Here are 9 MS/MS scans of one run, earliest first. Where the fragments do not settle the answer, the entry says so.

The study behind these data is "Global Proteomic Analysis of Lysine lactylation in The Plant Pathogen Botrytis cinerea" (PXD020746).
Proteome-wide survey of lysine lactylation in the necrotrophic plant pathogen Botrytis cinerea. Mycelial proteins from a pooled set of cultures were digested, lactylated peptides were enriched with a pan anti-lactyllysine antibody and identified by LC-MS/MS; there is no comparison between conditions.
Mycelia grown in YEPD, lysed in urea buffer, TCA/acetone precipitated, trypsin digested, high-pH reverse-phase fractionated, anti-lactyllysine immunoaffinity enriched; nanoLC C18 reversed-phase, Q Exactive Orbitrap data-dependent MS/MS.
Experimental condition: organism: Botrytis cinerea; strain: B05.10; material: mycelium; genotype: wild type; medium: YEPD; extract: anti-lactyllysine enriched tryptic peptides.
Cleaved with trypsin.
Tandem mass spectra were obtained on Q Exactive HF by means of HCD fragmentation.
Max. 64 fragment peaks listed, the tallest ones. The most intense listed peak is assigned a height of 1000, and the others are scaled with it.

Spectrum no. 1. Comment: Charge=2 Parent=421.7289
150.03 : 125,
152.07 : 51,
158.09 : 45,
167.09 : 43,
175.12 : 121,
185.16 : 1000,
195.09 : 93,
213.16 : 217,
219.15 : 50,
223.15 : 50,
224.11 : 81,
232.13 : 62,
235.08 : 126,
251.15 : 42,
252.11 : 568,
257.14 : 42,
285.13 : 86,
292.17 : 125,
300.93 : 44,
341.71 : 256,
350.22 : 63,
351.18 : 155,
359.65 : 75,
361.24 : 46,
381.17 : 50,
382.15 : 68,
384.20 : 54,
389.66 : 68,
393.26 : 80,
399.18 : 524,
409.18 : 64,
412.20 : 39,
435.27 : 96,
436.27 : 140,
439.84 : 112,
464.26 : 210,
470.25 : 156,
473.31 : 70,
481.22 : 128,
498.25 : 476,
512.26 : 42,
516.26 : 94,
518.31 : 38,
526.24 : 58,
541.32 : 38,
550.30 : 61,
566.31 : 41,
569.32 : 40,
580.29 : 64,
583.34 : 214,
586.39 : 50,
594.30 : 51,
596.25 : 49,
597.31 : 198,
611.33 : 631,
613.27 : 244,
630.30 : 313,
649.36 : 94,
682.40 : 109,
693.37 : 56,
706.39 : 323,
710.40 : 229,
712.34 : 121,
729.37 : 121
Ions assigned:
232.13 → y2
516.26 → y4
630.30 → y5
729.37 → y6
213.16 → b2
464.26 → b4
611.33 → b5
710.40 → b6
498.25 → y4-H2O
613.27 → y5-NH3
712.34 → y6-NH3
594.30 → b5-NH3
693.37 → b6-NH3
185.16 → a2
436.27 → a4
583.34 → a5
682.40 → a6
351.18 → int. VNH
384.20 → int. HFV
399.18 → int. NHF
Ranking:
* LVNHFVN (almost certain)

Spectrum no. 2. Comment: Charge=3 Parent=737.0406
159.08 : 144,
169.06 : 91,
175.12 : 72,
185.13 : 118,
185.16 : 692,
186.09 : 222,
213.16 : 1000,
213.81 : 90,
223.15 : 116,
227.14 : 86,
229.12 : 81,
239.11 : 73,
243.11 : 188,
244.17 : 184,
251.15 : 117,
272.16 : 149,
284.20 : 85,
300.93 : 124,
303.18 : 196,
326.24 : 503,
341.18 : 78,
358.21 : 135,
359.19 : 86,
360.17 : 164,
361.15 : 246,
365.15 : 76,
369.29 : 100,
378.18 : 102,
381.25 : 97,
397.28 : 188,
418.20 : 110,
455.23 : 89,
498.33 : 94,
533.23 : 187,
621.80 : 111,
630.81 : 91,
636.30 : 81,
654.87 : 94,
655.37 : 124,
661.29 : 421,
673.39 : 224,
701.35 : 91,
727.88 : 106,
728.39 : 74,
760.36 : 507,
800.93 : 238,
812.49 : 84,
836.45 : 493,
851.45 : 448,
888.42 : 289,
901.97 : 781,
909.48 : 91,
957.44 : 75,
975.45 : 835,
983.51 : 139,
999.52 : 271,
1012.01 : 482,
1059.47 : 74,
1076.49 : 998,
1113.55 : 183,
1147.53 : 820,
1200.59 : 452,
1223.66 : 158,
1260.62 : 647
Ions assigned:
175.12 → y1
654.87 → y12++
800.93 → y14++
851.45 → y15++
901.97 → y16++
983.51 → y17++
1012.01 → y18++
186.09 → b2
243.11 → b3
358.21 → y3-NH3
303.18 → y5-H2O++
169.06 → b2-NH3
655.37 → y12++ isotope
Ranking:
* ANGYTTEYSASVKGRFTISR at M+1 (highly likely)

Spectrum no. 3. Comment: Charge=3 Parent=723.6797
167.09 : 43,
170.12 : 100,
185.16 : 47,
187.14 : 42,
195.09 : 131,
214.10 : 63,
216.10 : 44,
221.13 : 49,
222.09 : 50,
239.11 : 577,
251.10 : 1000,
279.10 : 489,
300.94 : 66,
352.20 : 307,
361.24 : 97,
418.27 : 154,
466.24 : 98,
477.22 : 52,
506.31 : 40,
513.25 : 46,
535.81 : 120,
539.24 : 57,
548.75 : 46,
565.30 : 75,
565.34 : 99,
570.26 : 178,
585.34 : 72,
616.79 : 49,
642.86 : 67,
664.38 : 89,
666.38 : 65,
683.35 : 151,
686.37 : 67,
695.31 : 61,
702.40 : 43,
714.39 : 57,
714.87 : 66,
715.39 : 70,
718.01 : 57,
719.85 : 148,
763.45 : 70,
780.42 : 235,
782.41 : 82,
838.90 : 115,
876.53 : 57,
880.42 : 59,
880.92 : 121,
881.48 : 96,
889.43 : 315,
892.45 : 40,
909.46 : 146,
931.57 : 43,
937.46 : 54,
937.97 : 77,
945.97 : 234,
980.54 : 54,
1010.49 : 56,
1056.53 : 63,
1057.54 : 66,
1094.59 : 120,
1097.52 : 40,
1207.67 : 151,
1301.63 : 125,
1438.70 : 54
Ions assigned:
361.24 → y2
418.27 → y3
565.34 → y4
666.38 → y5
780.42 → y6
909.46 → y7
1056.53 → y8
1301.63 → y11
1438.70 → y12
719.85 → y12++
838.90 → y14++
889.43 → y15++
945.97 → y16++
279.10 → b2
695.31 → b12++
880.42 → y15-H2O++
880.92 → y15-NH3++
937.46 → y16-NH3++
251.10 → a2
167.09 → int. HG-CO
195.09 → int. HG
216.10 → int. NT
239.11 → int. TH
477.22 → int. TTHH
937.97 → y16-NH3++ isotope
1057.54 → y8 isotope
Ranking:
* DYLTTHHGSTFENTFGK(+86.04)K (about even)
* DYLTTHHGSTFENTFGKK(+86.04) (less likely)

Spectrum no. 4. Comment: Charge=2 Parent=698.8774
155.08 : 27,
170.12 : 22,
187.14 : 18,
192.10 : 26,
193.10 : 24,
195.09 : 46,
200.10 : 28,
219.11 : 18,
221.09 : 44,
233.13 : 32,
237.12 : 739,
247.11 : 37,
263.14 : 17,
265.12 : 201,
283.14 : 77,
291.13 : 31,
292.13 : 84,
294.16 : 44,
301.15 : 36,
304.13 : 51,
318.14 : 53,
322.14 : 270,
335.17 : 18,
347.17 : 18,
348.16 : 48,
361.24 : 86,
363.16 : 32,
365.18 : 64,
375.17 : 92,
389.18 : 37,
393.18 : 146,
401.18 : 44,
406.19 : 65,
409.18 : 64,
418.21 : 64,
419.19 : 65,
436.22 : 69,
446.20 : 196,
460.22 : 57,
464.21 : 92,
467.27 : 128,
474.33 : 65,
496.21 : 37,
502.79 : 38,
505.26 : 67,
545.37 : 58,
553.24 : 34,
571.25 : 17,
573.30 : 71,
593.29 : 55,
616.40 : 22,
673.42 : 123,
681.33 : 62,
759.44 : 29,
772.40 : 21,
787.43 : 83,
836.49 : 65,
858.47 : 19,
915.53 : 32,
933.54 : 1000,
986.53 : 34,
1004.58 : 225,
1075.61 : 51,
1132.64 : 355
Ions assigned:
361.24 → y2
474.33 → y3
545.37 → y4
616.40 → y5
673.42 → y6
836.49 → y7
933.54 → y8
467.27 → y8++
1004.58 → y9
502.79 → y9++
1075.61 → y10
1132.64 → y11
265.12 → b2
322.14 → b3
393.18 → b4
464.21 → b5
247.11 → b2-H2O
304.13 → b3-H2O
375.17 → b4-H2O
446.20 → b5-H2O
237.12 → a2
365.18 → a4
436.22 → a5
193.10 → int. YG-CO
200.10 → int. GAA
221.09 → int. YG
292.13 → int. YGA
318.14 → int. PYG
363.16 → int. YGAA
389.18 → int. APYG
460.22 → int. PYGAA
573.30 → int. PYGAAL
Ranking:
* TYGAAPYGAALK(+86.04)K (about even)
* TYGAAPYGAAIK(+86.04)K (about even)

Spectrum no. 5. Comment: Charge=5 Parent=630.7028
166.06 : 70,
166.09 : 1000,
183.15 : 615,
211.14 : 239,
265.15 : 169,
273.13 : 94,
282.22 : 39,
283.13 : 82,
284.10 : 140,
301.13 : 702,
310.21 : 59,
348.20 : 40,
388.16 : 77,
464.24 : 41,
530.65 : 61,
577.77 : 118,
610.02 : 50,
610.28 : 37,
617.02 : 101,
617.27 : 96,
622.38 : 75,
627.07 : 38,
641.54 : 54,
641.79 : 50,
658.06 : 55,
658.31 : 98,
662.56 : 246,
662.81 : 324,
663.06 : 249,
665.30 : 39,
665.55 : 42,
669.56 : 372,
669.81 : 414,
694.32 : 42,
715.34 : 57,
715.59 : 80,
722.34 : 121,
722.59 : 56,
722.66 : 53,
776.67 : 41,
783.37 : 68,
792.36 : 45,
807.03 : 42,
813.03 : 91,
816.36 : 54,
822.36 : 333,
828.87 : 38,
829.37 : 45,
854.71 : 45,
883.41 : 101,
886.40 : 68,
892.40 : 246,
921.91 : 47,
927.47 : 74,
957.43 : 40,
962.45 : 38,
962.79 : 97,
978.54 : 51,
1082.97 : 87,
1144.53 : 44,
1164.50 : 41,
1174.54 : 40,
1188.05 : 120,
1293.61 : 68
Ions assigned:
166.09 → y1
265.15 → y2
301.13 → b2
388.16 → b3
886.40 → b16++
921.91 → b17++
957.43 → b18++
1082.97 → b20++
1164.50 → b21++
776.67 → b21+++
822.36 → b22+++
854.71 → b23+++
892.40 → b24+++
962.45 → b26+++
273.13 → a2
310.21 → int. PIV
348.20 → int. HPL
962.79 → b26+++ isotope
Ranking:
* YHSTSTASAIHDEHAYAAHNYHPLPIVF (highly likely)

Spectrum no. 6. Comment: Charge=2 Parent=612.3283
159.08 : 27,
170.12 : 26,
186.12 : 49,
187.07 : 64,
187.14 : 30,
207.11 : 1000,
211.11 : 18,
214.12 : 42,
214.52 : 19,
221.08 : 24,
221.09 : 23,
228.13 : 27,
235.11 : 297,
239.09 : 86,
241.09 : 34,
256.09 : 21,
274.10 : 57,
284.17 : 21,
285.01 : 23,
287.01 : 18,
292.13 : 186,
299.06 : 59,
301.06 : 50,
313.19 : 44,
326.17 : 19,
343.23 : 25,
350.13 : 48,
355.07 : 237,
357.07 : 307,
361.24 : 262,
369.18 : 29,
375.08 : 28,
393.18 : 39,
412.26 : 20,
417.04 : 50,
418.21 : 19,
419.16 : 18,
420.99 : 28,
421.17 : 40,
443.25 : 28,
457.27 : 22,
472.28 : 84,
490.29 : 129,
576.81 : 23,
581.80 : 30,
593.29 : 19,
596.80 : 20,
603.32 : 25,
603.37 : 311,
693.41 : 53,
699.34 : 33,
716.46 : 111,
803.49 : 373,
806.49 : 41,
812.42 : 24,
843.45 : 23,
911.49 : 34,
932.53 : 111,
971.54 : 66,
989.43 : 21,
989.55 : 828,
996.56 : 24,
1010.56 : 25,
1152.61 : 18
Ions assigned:
361.24 → y2
490.29 → y3
603.37 → y4
716.46 → y5
803.49 → y6
932.53 → y7
989.55 → y8
1152.61 → y9
576.81 → y9++
235.11 → b2
292.13 → b3
421.17 → b4
343.23 → y2-H2O
472.28 → y3-H2O
971.54 → y8-H2O
207.11 → a2
393.18 → a4
603.32 → prec-H2O++
159.08 → int. GE-CO
187.07 → int. GE
221.09 → int. YG
256.09 → int. GES-H2O
274.10 → int. GES
350.13 → int. YGE
443.25 → int. ESIL
457.27 → int. LEK(+86.04)
Ranking:
* AYGESILEK(+86.04)K (more likely than not)
* AYGESILEKK(+86.04) (less likely)

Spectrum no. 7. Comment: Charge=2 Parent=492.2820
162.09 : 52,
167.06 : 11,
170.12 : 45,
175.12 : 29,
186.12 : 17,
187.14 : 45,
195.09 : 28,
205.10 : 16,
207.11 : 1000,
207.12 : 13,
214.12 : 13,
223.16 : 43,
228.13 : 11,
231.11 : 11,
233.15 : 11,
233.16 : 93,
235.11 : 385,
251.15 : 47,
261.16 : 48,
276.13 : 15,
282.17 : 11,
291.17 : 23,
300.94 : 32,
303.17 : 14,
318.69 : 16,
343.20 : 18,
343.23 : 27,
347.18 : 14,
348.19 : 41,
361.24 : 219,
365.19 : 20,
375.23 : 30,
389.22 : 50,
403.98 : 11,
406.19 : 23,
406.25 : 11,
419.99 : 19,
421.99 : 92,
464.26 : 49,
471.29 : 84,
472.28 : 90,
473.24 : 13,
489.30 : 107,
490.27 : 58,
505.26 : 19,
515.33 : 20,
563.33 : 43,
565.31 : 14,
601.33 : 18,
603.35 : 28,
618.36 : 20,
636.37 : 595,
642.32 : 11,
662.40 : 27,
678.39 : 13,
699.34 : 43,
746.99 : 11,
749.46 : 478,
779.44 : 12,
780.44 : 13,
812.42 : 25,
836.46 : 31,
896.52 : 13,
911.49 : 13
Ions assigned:
361.24 → y2
489.30 → y3
636.37 → y4
318.69 → y4++
749.46 → y5
375.23 → y5++
896.52 → y6
235.11 → b2
348.19 → b3
343.23 → y2-H2O
471.29 → y3-H2O
472.28 → y3-NH3
618.36 → y4-H2O
207.11 → a2
233.16 → int. FI-CO
261.16 → int. FI
276.13 → int. FQ
343.20 → int. QK(+86.04)
389.22 → int. IFQ
490.27 → int. FQK(+86.04)
603.35 → int. IFQK(+86.04)
Ranking:
* SFIFQK(+86.04)K (more likely than not)
* SFIFQKK(+86.04) (less likely)

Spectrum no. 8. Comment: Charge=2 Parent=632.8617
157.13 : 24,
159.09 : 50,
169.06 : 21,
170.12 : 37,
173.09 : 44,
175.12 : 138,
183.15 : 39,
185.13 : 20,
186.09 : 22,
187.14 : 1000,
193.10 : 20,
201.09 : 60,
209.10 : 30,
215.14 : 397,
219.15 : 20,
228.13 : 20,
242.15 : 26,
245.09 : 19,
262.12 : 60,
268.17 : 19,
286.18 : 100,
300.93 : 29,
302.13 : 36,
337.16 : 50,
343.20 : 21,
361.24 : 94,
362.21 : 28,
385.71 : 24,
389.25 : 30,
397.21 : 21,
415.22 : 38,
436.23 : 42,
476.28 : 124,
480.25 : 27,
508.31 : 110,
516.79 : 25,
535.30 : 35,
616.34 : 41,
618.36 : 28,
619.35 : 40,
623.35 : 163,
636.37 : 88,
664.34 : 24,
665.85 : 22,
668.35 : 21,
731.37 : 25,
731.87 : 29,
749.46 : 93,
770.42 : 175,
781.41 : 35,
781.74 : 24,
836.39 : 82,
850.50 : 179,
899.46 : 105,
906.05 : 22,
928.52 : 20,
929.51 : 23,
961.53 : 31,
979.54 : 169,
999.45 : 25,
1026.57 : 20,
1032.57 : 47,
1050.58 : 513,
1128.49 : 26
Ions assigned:
361.24 → y2
508.31 → y3
636.37 → y4
749.46 → y5
850.50 → y6
979.54 → y7
1050.58 → y8
215.14 → b2
286.18 → b3
415.22 → b4
618.36 → y4-H2O
619.35 → y4-NH3
961.53 → y7-H2O
1032.57 → y8-H2O
516.79 → y8-H2O++
268.17 → b3-H2O
397.21 → b4-H2O
187.14 → a2
157.13 → int. LA-CO
173.09 → int. AE-CO
185.13 → int. LA
201.09 → int. AE
242.15 → int. LQ
302.13 → int. AET
343.20 → int. TLQ
362.21 → int. FK(+86.04)
Ranking:
* TLAETLQFK(+86.04)K (more likely than not)
* TLAETLQFKK(+86.04) (less likely)

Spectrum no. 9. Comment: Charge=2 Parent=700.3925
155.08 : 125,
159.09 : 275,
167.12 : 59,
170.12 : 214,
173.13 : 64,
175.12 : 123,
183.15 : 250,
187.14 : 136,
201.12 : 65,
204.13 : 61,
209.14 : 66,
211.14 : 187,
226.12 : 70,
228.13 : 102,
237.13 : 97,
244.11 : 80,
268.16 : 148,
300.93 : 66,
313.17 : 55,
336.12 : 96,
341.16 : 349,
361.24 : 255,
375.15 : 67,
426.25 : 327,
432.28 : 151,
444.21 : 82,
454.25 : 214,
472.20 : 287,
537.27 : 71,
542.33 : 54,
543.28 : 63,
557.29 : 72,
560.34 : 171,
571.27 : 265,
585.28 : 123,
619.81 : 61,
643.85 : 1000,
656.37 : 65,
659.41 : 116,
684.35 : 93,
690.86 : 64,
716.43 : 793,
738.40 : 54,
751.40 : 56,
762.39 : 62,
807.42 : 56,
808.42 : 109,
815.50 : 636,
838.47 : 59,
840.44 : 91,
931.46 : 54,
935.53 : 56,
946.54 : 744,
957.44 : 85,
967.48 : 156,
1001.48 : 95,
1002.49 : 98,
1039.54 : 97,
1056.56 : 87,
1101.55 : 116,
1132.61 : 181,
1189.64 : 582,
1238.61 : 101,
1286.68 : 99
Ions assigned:
361.24 → y2
432.28 → y3
560.34 → y4
659.41 → y5
716.43 → y6
815.50 → y7
946.54 → y8
1132.61 → y9
1189.64 → y10
1286.68 → y11
643.85 → y11++
211.14 → b2
268.16 → b3
454.25 → b4
585.28 → b5
684.35 → b6
840.44 → b8
1039.54 → b10
542.33 → y4-H2O
183.15 → a2
426.25 → a4
557.29 → a5
155.08 → int. PG
228.13 → int. VQ
244.11 → int. GW
341.16 → int. PGW
375.15 → int. GWM
472.20 → int. PGWM
571.27 → int. PGWMV
159.09 → Imm-W
Ranking:
* LPGWMVGVQAK(+86.04)K (more likely than not)
* LPGWMVGVQAKK(+86.04) (less likely)